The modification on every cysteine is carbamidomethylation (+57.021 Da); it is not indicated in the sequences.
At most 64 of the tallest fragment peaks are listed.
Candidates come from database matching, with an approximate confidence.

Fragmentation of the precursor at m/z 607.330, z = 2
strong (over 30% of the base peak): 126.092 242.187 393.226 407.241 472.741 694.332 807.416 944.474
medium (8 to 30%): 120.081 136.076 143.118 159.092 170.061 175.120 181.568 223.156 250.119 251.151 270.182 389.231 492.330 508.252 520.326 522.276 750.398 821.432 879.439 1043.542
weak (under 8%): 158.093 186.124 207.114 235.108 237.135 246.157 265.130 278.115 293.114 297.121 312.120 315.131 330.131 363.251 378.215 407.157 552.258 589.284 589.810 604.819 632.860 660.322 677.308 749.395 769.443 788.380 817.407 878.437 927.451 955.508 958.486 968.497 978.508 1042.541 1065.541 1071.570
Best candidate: K[Acetyl]VHIWDFAR, probability 99%
Chemical formula: C58H84N16O13
Monoisotopic mass: 1212.6404 Da
Bonds covered: 8 of 8
Protein match: Glutamate--tRNA ligase, cytoplasmic (GUS1, P46655)
Position in protein: 422-430
Species: Saccharomyces cerevisiae
Neutral mass: 1212.645 Da
Fragment annotation: y1 +R 175.120 | y2 +A 246.157 | y3 +F 393.226 | y4 +D 508.252 | y5 +W 694.332 | y6 +I 807.416 | y7 +H 944.474 | y7^2+ 472.741 | y8 +V 1043.542 | y8^2+ 522.276 | b2 +K[Acetyl]V 270.182 | b3 +H 407.241 | b4 +I 520.326 | b6 +WD 821.432 | b7 +F 968.497 | y1-17 158.093 | y5-17 677.308 | y7-17 927.451 | b3-18 389.231 | a1 143.118 | a2 242.187 | a4 492.330 | internal HI-28 223.156 | internal VH 237.135 | internal HI 251.151 | internal HIWD 552.258 | imm(F) 120.081 | imm(K(ac)-17) 126.092 | imm(W) 159.092

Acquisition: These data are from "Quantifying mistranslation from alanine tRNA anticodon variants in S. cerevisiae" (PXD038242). The sample comes from Saccharomyces cerevisiae. Sample conditions: material: cells; medium: medium lacking leucine and uracil. For digestion, trypsin was used. Instrument: Orbitrap Eclipse (fragmentation by HCD).